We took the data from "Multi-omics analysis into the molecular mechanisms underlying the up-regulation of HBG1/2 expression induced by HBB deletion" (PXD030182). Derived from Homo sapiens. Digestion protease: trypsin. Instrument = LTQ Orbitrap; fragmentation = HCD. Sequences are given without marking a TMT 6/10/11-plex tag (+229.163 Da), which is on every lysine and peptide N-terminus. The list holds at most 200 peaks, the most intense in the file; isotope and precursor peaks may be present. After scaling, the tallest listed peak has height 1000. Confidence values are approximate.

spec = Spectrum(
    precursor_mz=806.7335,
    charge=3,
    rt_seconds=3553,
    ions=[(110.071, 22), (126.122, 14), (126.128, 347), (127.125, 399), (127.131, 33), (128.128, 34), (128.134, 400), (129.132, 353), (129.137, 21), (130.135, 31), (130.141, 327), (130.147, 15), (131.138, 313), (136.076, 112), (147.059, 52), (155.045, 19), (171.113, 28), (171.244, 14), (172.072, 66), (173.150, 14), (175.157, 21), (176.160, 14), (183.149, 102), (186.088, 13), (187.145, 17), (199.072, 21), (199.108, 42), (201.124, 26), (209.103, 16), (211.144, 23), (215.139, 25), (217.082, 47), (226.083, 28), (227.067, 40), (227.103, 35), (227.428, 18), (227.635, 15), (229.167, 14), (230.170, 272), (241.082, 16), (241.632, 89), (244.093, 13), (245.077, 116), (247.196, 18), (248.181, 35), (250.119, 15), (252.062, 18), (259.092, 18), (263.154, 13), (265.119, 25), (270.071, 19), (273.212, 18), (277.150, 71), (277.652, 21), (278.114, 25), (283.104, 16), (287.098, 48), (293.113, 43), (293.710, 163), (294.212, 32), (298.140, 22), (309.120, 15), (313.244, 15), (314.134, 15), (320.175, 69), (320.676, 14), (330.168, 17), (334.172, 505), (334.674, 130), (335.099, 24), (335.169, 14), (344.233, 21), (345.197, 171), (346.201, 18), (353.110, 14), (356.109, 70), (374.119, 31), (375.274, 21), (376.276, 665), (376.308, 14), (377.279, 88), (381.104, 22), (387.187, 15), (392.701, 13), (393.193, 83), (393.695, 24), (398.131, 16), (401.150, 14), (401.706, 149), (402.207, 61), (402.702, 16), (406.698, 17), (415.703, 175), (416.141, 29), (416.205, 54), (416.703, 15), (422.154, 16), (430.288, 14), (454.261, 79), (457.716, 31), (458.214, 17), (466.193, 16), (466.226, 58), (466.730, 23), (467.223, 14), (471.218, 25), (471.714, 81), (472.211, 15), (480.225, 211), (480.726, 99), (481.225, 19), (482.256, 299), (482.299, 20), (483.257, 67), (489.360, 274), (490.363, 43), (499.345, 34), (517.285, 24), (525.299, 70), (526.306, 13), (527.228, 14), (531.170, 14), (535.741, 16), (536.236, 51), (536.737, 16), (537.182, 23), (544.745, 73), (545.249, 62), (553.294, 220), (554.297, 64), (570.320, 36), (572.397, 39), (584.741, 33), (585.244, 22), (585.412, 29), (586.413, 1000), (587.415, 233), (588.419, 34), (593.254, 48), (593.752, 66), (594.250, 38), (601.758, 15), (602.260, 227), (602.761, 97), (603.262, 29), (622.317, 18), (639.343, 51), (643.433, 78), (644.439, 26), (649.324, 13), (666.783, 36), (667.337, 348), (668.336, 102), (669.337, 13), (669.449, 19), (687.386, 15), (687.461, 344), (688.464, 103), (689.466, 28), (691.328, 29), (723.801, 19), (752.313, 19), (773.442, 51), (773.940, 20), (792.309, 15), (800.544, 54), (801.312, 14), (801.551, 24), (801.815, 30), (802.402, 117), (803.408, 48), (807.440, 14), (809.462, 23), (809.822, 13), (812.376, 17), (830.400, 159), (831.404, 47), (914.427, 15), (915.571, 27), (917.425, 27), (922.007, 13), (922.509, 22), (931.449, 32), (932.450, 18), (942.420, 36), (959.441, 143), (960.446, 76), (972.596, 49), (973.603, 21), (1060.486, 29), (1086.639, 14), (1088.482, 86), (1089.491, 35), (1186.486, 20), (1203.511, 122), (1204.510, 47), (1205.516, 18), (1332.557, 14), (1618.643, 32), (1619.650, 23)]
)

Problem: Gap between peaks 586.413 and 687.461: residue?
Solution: Observed difference: 101.048. Matching residue: threonine (T). Residue mass: 101.048.

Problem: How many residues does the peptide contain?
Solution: Residues: 17.

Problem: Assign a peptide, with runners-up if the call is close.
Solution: DHANYEEDENGDITPIK
Match probability: 99%

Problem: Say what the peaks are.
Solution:
m/z 110.07: imm(H)
m/z 126.12: reporter ion
m/z 126.13: reporter ion
m/z 127.13: reporter ion
m/z 127.13: reporter ion
m/z 128.13: reporter ion
m/z 128.13: reporter ion
m/z 129.13: reporter ion
m/z 129.14: reporter ion
m/z 130.14: reporter ion
m/z 130.14: reporter ion
m/z 130.15: reporter ion
m/z 131.14: reporter ion
m/z 136.08: imm(Y)
m/z 171.11: internal TP-CO
m/z 172.07: internal NG
m/z 183.15: internal PI-CO
m/z 186.09: internal AN
m/z 187.15: internal IT-CO
m/z 199.11: internal TP
m/z 209.10: internal HA
m/z 211.14: internal PI
m/z 215.14: internal IT
m/z 217.08: internal ED-CO
m/z 226.08: internal EN-H2O
m/z 227.07: internal ED-H2O
m/z 230.17: cleaved tag
m/z 241.08: internal EE-H2O
m/z 241.63: b2^2+
m/z 244.09: internal EN
m/z 245.08: internal ED
m/z 250.12: internal NY-CO
m/z 259.09: internal EE
m/z 265.12: internal YE-CO
m/z 277.15: b3^2+
m/z 277.65: b3^2+ iso1
m/z 278.11: internal NY
m/z 287.10: internal NGD
m/z 293.11: internal YE
m/z 293.71: y3^2+
m/z 294.21: y3^2+ iso1
m/z 330.17: internal DIT
m/z 334.17: b4^2+
m/z 334.67: b4^2+ iso1
m/z 344.23: y4^2+
m/z 345.20: b1
m/z 346.20: b1 iso1
m/z 356.11: internal EED-H2O
m/z 374.12: internal EED
m/z 376.28: y1
m/z 377.28: y1 iso1
m/z 387.19: internal GDIT
m/z 406.70: b5-H2O^2+
m/z 415.70: b5^2+
m/z 416.14: internal DENG
m/z 416.21: b5^2+ iso1
m/z 416.70: b5^2+ iso2
m/z 422.15: internal YEE
m/z 454.26: a2
m/z 471.22: b6-H2O^2+
m/z 471.71: b6-NH3^2+
m/z 472.21: b6-NH3^2+ iso1
m/z 480.23: b6^2+
m/z 480.73: b6^2+ iso1
m/z 481.23: b6^2+ iso2
m/z 482.26: b2
m/z 483.26: b2 iso1
m/z 489.36: y2
m/z 490.36: y2 iso1
m/z 525.30: a3
m/z 526.31: a3 iso1
m/z 535.74: b7-H2O^2+
m/z 536.24: b7-NH3^2+
m/z 536.74: b7-NH3^2+ iso1
m/z 537.18: internal YEED
m/z 544.75: b7^2+
m/z 545.25: b7^2+ iso1
m/z 553.29: b3
m/z 554.30: b3 iso1
m/z 586.41: y3
m/z 587.42: y3 iso1
m/z 588.42: y3 iso2
m/z 593.25: b8-H2O^2+
m/z 593.75: b8-NH3^2+
m/z 594.25: b8-NH3^2+ iso1
m/z 602.26: b8^2+
m/z 602.76: b8^2+ iso1
m/z 603.26: b8^2+ iso2
m/z 639.34: a4
m/z 649.32: b4-H2O
m/z 666.78: b9^2+
m/z 667.34: b4
m/z 668.34: b4 iso1
m/z 669.34: b4 iso2
m/z 669.45: y4-H2O
m/z 687.46: y4
m/z 688.46: y4 iso1
m/z 689.47: y4 iso2
m/z 723.80: b10^2+
m/z 752.31: b11^2+
m/z 800.54: y5
m/z 801.31: b12-NH3^2+
m/z 801.55: y5 iso1
m/z 802.40: a5
m/z 803.41: a5 iso1
m/z 809.82: b12^2+
m/z 830.40: b5
m/z 831.40: b5 iso1
m/z 915.57: y6
m/z 931.45: a6
m/z 932.45: a6 iso1
m/z 942.42: b6-NH3
m/z 959.44: b6
m/z 960.45: b6 iso1
m/z 972.60: y7
m/z 973.60: y7 iso1
m/z 1060.49: a7
m/z 1086.64: y8
m/z 1088.48: b7
m/z 1089.49: b7 iso1
m/z 1186.49: b8-NH3
m/z 1203.51: b8
m/z 1204.51: b8 iso1
m/z 1205.52: b8 iso2
m/z 1332.56: b9
m/z 1618.64: b12
m/z 1619.65: b12 iso1

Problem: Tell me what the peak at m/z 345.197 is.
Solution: The m/z 345.197 peak is b1, meaning the first residue (D), charge 1+.

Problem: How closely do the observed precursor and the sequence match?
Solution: Using the theoretical m/z of 806.7324, one obtains an error of +1.4 ppm.

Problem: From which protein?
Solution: M-phase phosphoprotein 6 (MPHOSPH6, Q99547), residues 134 to 150.